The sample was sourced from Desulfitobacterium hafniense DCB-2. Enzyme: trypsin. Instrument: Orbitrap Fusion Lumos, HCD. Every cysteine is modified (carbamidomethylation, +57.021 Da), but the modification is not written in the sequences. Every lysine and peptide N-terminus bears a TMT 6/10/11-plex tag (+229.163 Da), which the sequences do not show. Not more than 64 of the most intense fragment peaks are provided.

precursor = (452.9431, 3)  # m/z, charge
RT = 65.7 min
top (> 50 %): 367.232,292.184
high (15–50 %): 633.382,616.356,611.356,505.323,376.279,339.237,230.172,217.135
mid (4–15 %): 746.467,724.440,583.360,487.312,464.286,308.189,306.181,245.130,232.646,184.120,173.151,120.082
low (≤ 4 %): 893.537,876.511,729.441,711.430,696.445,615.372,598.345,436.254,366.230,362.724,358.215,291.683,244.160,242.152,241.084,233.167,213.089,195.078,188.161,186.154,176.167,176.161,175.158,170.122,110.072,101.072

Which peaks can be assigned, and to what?
mz,ion
376.279,y1
505.323,y2
633.382,y3
746.467,y4
893.537,y5
367.232,b1
184.120,b1(2+)
464.286,b2
232.646,b2(2+)
611.356,b3
306.181,b3(2+)
724.440,b4
362.724,b4(2+)
487.312,y2-H2O
244.160,y2-H2O(2+)
615.372,y3-H2O
616.356,y3-NH3
308.189,y3-H2O(2+)
729.441,y4-NH3
876.511,y5-NH3
339.237,a1
583.360,a3
696.445,a4
217.135,internal PF-CO
242.152,internal LQ
245.130,internal PF
358.215,internal PFL
101.072,imm. Q
110.072,imm. H
120.082,imm. F
230.172,whole tag

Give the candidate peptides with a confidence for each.
HPFLQEK
Posterior probability: 99%

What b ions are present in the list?
b1, b2, b3 and b4.

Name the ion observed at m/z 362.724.
m/z: 362.724 | Ion: b4(2+) | Description: the first 4 residues (HPFL), charge 2+

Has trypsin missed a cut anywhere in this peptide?
No.

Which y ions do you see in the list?
y1, y2, y3, y4 and y5.